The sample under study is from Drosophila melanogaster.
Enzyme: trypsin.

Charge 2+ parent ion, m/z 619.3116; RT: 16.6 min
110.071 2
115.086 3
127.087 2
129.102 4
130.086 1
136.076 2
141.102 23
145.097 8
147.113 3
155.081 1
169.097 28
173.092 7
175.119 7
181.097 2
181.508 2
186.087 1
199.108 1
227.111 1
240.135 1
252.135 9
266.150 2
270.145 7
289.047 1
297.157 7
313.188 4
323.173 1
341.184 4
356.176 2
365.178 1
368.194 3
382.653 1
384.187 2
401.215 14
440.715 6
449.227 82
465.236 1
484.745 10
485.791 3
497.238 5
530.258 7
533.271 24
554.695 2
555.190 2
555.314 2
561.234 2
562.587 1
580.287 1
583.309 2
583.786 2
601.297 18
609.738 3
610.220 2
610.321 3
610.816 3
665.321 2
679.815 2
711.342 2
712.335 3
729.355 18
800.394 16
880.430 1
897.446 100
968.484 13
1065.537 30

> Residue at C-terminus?
It is arginine (R).

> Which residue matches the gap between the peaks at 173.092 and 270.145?
With a residue mass of 97.053, proline (P) matches the gap of 97.053.

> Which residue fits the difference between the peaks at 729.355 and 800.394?
They sit 71.039 apart, and that matches alanine (A) (residue mass 71.037).

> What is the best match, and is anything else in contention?
ATPAPAQAEPER
Probability correct: 0.99

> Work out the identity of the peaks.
[(897.45, "y8"), (449.23, "y8²⁺"), (1065.54, "y10"), (169.10, "int(PA)"), (533.27, "y10²⁺"), (141.10, "int(PA-CO)"), (729.36, "y6"), (601.30, "y5"), (800.39, "y7"), (401.22, "y3"), (968.48, "y9"), (484.75, "y9²⁺"), (252.14, "b3-H2O"), (145.10, "a2"), (297.16, "int(PAQ)"), (173.09, "b2"), (530.26, "y4"), (270.15, "b3"), (175.12, "y1"), (440.72, "y8-NH3²⁺"), (497.24, "int(PAQAE)"), (341.18, "b4"), (313.19, "a4"), (368.19, "int(APAQ)"), (712.34, "y6-NH3"), (384.19, "y3-NH3"), (356.18, "y6-H2O²⁺"), (266.15, "int(PAP)"), (181.10, "int(TP-H2O)"), (711.34, "y6-H2O"), (240.14, "int(APA)"), (323.17, "b4-H2O"), (365.18, "y6²⁺"), (155.08, "b2-H2O"), (199.11, "int(TP)")]

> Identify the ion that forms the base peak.
m/z 897.446 is due to y8, that is, the last 8 residues (PAQAEPER), charge 1+.

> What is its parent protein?
Dolichyl-P-Man:Man5GlcNAc2-PP-dolichol alpha-1,3-mannosyltransferase l(2)not2 (l(2)not2, P82149), residues 382 to 393; the same sequence is also encoded elsewhere (other genes: 2).

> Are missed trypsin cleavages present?
No missed sites.